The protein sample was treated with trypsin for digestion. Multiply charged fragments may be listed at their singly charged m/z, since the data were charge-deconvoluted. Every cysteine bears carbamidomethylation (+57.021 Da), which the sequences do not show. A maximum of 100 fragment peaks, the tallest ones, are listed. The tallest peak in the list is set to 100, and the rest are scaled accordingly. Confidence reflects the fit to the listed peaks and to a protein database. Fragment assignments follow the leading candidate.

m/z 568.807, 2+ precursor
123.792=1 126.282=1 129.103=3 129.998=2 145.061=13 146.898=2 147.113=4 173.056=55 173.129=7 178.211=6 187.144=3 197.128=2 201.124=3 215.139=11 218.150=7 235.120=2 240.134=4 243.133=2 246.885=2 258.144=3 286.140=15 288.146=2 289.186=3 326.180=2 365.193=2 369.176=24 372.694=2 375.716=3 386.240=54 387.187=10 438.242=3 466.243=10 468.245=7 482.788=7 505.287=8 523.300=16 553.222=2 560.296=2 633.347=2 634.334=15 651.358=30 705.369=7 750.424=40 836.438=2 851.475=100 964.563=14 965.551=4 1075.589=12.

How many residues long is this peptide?
Residues: 10.

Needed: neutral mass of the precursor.
First m/z − 1.00728, then × 2: 1135.599 Da.

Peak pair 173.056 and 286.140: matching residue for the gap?
The distance between the peaks is 113.084, which fits the residue mass of leucine or isoleucine (L/I), 113.084.

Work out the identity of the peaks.
147.113 (y1), 218.150 (y2), 289.186 (y3), 386.240 (y4), 523.300 (y5), 651.358 (y6), 326.180 (y6(2+)), 750.424 (y7), 375.716 (y7(2+)), 851.475 (y8), 964.563 (y9), 482.788 (y9(2+)), 173.056 (b1), 286.140 (b2), 387.187 (b3), 129.103 (y1-18), 201.124 (y2-17), 634.334 (y6-17), 369.176 (b3-18), 468.245 (b4-18), 145.061 (a1), 258.144 (a2), 560.296 (precursor-17(2+)), 187.144 (IT-28 internal), 197.128 (IT-18 internal), 215.139 (IT internal), 235.120 (HP internal), 240.134 (PAA internal), 365.193 (VQH internal), 466.243 (TVQH internal)

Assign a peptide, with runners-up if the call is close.
[Carbamyl]-EITVQHPAAK
Assignment confidence: 0.90

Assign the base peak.
m/z 851.475 = y8; the last 8 residues (TVQHPAAK), charge 1+.